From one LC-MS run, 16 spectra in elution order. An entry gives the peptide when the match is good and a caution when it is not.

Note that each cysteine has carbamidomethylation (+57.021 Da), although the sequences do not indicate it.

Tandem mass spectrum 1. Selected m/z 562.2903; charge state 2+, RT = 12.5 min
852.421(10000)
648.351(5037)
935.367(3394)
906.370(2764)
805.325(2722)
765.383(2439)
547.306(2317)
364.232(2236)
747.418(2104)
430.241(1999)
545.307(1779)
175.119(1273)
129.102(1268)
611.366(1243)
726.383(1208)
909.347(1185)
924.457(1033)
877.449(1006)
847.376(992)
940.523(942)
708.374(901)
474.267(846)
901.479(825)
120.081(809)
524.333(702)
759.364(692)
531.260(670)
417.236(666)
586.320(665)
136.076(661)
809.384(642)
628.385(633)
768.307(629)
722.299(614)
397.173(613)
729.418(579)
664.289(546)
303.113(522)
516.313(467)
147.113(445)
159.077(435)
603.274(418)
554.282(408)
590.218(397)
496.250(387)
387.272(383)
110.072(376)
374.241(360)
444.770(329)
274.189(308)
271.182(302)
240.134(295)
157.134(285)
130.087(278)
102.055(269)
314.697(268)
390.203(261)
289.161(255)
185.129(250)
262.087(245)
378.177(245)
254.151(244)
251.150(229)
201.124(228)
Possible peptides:
1) SAISGYAGGNVK: 0.99
Modifications: none
Precursor error: -0.8 ppm
Intensity explained: 29%
Bonds covered: 7 of 11
Source protein: peptide-methionine (S)-S-oxide reductase (PPAR00522_LOCUS13309, A0A7S0V5P0)
Residues: 110-121
Assignments: 147.113 is y1 +K, 474.267 is y5, 545.307 is y6 +A, 708.374 is y7 +Y, 765.383 is y8 +G, 852.421 is y9 +S, 159.077 is b2 +SA, 129.102 is y1-H2O, 130.087 is y1-NH3, 254.151 is b3-H2O, 136.076 is immonium Y

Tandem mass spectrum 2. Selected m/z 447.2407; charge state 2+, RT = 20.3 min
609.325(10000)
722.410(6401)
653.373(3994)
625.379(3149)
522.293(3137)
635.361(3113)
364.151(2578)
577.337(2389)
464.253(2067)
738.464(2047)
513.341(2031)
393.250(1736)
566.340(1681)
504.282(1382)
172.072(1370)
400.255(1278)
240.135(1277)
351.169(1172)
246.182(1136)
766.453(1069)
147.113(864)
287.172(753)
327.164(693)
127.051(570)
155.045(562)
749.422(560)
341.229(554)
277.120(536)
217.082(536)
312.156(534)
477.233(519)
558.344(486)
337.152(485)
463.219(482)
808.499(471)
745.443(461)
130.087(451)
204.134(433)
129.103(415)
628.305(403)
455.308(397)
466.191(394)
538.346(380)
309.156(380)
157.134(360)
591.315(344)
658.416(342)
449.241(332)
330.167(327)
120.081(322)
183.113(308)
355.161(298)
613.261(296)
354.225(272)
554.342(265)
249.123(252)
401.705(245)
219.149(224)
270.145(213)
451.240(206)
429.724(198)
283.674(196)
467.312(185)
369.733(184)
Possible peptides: unknown

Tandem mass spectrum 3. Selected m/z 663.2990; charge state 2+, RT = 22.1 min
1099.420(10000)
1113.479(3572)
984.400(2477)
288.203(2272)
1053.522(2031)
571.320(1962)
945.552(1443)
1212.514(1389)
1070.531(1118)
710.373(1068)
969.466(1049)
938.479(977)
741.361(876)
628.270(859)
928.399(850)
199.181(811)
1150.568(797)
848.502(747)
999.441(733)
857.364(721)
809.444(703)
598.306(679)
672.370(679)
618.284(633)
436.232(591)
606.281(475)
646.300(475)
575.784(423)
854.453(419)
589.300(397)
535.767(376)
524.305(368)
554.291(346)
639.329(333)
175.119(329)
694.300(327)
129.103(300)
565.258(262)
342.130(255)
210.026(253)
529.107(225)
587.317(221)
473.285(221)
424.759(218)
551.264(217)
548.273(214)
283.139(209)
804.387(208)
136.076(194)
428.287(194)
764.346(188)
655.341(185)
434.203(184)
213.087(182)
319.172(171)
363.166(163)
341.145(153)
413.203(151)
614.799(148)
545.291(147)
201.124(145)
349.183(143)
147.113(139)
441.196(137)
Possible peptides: unidentified

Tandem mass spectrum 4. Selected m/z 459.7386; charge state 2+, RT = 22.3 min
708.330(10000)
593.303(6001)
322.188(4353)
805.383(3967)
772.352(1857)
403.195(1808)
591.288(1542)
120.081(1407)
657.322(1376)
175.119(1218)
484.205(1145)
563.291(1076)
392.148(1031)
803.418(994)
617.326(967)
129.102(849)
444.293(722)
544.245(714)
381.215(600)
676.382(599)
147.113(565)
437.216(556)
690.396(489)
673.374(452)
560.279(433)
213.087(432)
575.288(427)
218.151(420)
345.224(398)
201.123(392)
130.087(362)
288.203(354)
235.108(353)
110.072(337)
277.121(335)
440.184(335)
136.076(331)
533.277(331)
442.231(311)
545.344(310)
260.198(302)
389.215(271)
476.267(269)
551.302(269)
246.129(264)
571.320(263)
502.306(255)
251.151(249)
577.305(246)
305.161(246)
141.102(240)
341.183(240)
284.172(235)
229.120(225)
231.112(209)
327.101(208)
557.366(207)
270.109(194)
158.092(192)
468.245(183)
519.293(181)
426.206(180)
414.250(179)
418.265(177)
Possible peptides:
1) LPDGVDFR: 0.95
Modifications: none
Precursor error: +2.1 ppm
Intensity explained: 57%
Bonds covered: 6 of 7
Source protein: NFACT RNA-binding domain-containing protein (PPAR00522_LOCUS8849, A0A7S0UUN2)
Residues: 57-64
Assignments: 175.119 is y1 +R, 322.188 is y2 +F, 437.216 is y3 +D, 593.303 is y5 +GV, 708.330 is y6 +D, 805.383 is y7 +P, 403.195 is y7++, 158.092 is y1-NH3, 305.161 is y2-NH3, 575.288 is y5-H2O, 213.087 is int PD, 270.109 is int PDG, 484.205 is int PDGVD, 120.081 is immonium F

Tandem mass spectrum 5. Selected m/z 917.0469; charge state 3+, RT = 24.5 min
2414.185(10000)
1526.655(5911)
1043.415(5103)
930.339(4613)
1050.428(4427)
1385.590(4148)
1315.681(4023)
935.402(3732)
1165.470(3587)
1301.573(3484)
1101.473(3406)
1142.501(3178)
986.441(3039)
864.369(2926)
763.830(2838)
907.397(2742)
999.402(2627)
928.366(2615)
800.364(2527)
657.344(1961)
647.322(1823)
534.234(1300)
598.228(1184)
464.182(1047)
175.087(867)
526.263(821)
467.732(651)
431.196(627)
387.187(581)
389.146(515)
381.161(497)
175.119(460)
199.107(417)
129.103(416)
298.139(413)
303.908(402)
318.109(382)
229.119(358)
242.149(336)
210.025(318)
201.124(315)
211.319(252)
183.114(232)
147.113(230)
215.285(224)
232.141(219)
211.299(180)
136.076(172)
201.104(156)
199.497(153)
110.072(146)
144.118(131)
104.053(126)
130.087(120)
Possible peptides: unassigned

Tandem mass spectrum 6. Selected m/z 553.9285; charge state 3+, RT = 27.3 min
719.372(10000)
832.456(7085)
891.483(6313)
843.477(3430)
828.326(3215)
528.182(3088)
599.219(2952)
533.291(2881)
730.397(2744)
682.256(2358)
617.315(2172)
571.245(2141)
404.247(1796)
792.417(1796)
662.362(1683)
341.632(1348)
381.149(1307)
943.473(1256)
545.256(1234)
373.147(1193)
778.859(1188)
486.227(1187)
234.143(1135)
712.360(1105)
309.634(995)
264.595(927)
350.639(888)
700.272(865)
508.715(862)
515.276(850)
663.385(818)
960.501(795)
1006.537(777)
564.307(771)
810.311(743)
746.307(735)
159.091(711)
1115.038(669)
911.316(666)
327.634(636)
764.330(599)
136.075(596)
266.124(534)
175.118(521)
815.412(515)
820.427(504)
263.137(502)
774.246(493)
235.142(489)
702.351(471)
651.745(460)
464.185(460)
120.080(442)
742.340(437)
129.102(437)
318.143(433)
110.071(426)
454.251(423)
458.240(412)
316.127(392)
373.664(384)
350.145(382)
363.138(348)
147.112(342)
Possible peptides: not identified

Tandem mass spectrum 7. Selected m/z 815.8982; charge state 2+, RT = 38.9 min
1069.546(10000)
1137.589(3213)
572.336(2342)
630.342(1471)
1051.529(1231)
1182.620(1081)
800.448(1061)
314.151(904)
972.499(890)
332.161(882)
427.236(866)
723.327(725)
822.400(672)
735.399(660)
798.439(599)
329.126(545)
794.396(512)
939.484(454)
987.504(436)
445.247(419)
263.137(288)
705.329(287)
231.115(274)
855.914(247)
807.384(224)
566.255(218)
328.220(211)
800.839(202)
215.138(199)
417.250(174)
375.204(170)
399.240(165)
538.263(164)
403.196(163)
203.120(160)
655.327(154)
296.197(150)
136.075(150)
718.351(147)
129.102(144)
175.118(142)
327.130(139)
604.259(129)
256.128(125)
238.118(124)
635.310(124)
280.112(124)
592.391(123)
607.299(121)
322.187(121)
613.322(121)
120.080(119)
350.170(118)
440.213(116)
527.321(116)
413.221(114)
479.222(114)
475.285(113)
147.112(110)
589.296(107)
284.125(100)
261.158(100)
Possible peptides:
1) VSCFPTGFYPGLSAK: 0.90
Modifications: only the fixed ones
Precursor error: -2.6 ppm
Intensity explained: 25%
Bonds covered: 6 of 14
Source protein: Transmembrane 9 superfamily member (PPAR00522_LOCUS20743, A0A7S0YS88)
Residues: 99-113
Assignments: 147.112 is y1 +K, 475.285 is y5, 572.336 is y6 +P, 735.399 is y7 +Y, 939.484 is y9 +GF, 1137.589 is y11 +PT, 129.102 is y1-H2O, 329.126 is b3-H2O, 807.384 is precursor-NH3++, 238.118 is int PTG-H2O, 256.128 is int PTG, 403.196 is int FPTG, 566.255 is int PTGFY, 120.080 is immonium F, 136.075 is immonium Y

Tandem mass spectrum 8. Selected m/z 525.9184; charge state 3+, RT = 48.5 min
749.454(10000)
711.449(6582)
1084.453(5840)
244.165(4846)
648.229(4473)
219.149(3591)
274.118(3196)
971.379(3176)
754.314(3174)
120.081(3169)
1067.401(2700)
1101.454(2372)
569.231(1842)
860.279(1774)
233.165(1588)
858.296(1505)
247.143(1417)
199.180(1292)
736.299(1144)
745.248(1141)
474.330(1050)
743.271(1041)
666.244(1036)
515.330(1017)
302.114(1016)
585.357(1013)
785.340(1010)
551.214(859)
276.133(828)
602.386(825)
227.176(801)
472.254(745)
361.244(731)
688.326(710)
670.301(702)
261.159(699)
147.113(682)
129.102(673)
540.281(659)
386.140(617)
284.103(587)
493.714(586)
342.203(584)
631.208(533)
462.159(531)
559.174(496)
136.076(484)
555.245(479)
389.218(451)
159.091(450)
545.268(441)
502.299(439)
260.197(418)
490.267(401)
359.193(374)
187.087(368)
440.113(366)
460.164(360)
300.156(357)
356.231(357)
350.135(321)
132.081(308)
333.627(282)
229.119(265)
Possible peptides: unidentified

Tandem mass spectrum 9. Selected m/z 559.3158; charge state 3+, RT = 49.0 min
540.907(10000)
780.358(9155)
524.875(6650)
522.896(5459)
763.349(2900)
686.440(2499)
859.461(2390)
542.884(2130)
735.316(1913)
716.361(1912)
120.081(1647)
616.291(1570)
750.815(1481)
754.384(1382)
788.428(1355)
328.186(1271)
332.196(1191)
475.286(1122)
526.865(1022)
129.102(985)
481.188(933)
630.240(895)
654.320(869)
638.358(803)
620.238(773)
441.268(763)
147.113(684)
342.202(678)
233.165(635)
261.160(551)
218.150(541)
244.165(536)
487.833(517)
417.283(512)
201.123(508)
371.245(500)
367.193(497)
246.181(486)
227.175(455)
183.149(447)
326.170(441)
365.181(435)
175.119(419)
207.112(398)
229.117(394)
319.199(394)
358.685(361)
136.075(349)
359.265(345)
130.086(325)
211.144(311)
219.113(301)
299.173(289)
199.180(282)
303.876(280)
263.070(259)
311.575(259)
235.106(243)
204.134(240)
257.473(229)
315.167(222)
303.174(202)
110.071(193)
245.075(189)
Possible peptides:
1) KFLEM[Oxidation]DPLDVLLVK: 0.65
Assignments: 147.113 is y1 +K, 246.181 is y2 +V, 359.265 is y3 +L, 686.440 is y6 +DVL, 780.358 is b6, 129.102 is y1-H2O, 130.086 is y1-NH3, 371.245 is b3-H2O, 716.361 is b6-CH4SO, 326.170 is int DPL, 328.186 is int LDV, 441.268 is int LDVL, 120.081 is immonium F

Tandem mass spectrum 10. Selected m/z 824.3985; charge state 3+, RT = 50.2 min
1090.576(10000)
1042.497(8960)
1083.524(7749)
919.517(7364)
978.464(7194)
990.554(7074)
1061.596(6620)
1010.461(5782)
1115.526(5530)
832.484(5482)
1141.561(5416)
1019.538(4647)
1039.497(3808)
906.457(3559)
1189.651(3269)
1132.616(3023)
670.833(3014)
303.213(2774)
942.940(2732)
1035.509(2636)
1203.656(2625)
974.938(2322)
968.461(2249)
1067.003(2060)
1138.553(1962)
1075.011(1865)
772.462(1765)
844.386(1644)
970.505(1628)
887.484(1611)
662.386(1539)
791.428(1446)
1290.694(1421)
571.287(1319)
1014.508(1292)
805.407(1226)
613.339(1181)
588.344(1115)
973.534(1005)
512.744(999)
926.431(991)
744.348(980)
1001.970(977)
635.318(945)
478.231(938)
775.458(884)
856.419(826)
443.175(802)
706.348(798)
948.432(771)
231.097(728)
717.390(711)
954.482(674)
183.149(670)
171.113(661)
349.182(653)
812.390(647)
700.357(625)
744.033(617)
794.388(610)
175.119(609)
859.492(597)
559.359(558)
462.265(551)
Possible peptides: not identified

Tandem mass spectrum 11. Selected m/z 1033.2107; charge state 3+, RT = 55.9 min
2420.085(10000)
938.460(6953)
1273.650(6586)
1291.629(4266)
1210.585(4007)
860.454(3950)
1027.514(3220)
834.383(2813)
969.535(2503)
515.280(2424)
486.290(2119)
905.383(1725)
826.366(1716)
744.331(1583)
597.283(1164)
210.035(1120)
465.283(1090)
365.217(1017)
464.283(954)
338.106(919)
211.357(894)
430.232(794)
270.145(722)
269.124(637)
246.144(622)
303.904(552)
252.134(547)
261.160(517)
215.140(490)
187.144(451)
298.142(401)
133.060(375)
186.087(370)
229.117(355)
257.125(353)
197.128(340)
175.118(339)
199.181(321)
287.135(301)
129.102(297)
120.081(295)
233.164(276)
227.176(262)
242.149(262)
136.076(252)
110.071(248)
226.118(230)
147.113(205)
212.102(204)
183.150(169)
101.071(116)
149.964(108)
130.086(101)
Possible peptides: no peptide assigned

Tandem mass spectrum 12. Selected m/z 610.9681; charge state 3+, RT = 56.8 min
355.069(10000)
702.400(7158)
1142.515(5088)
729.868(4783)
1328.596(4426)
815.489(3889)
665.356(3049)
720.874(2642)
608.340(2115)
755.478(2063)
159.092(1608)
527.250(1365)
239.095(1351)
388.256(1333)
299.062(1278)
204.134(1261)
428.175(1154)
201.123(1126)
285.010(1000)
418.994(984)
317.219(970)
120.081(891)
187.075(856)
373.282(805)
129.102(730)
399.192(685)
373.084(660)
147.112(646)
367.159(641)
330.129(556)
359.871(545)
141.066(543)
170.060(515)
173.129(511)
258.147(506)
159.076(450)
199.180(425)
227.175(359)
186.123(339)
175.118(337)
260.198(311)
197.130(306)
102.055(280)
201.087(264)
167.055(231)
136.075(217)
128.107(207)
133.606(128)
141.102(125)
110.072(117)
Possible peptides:
1) GEWEDAERDLLEALGK: 0.90
Modifications: none
Precursor error: +1.6 ppm
Intensity explained: 26%
Bonds covered: 7 of 15
Source protein: Coatomer subunit epsilon (PPAR00522_LOCUS17891, A0A7S0VBN2)
Residues: 216-231
Assignments: 147.112 is y1 +K, 204.134 is y2 +G, 317.219 is y3 +L, 388.256 is y4 +A, 665.356 is y12++, 729.868 is y13++ +E, 187.075 is b2 +GE, 129.102 is y1-H2O, 186.123 is y2-H2O, 720.874 is y13-H2O++, 159.076 is a2, 102.055 is immonium E, 159.092 is immonium W

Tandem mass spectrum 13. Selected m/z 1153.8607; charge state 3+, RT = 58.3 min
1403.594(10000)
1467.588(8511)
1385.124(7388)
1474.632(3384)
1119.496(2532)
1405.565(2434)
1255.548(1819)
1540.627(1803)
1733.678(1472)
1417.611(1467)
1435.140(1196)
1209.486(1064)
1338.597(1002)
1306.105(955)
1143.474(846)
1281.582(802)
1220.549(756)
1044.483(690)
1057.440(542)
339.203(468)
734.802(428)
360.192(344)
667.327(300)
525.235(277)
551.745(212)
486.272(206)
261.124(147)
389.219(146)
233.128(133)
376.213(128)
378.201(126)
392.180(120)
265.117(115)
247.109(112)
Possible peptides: no peptide assigned

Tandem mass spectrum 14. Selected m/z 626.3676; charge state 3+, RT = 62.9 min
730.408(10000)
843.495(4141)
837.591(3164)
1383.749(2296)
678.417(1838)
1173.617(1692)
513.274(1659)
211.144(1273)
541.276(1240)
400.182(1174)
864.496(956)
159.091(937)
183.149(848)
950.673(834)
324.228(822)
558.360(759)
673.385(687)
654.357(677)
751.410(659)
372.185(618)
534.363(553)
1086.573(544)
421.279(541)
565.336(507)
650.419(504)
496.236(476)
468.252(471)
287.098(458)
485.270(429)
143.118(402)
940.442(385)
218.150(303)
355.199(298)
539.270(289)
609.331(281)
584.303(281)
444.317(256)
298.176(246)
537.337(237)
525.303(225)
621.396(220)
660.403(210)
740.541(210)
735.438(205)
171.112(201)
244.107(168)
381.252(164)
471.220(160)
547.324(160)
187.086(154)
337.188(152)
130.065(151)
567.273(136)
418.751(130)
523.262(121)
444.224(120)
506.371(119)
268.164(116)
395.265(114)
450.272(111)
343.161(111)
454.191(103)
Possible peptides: unidentified

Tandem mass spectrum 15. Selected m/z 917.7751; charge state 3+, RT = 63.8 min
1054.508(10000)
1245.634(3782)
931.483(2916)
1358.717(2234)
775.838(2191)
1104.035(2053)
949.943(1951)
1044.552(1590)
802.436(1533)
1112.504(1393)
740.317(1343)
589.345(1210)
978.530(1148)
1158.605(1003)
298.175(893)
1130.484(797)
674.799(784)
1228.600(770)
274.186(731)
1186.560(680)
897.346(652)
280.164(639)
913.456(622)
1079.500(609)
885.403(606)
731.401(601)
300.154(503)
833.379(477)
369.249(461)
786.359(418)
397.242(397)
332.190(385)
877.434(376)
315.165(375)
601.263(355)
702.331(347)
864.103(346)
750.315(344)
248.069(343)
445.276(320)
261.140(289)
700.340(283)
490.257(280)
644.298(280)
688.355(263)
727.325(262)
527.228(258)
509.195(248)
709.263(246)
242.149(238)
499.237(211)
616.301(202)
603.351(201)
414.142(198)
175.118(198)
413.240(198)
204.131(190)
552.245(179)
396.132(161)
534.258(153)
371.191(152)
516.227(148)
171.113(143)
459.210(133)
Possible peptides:
1) SCPSLVPLPCDRFEDAFMALIQGK: 0.90
Modifications: only the fixed ones
Precursor error: -7.1 ppm
Intensity explained: 33%
Bonds covered: 7 of 23
Source protein: Prephenate dehydratase domain-containing protein (PPAR00522_LOCUS5723, A0A7S0UU47)
Residues: 125-148
Assignments: 204.131 is y2 +GK, 332.190 is y3 +Q, 445.276 is y4 +I, 978.530 is y9, 1054.508 is y18++, 1104.035 is y19++ +V, 248.069 is b2 +SC, 644.298 is b6, 315.165 is y3-NH3, 414.142 is b4-H2O, 527.228 is b5-H2O, 616.301 is a6, 280.164 is int PSL-H2O, 298.175 is int PSL, 397.242 is int PSLV

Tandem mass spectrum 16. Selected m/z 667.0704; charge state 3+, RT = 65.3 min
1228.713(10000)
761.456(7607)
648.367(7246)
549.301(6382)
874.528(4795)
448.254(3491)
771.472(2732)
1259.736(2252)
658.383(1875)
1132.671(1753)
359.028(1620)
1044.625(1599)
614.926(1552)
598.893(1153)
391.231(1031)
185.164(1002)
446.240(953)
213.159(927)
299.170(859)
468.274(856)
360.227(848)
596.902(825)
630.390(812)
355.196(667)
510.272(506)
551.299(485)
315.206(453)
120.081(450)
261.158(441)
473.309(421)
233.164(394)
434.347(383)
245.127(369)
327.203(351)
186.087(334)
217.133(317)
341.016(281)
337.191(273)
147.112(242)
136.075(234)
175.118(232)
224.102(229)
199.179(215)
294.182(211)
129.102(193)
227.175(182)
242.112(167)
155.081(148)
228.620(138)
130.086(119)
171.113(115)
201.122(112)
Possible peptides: unidentified

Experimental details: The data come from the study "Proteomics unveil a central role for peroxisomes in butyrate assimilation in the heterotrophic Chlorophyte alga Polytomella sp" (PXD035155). Sampled organism(s): Polytomella sp. SAG 198.80. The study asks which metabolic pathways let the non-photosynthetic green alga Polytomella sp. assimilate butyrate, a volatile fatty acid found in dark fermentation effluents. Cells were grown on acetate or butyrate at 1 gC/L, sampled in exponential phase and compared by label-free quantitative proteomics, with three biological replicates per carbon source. Conditions of this sample: strain: SAG 198.80; material: cells; medium: HAP medium with acetate (1 gC/L); time: exponential growth phase. Proteolysis: trypsin. Instrument: Q Exactive HF.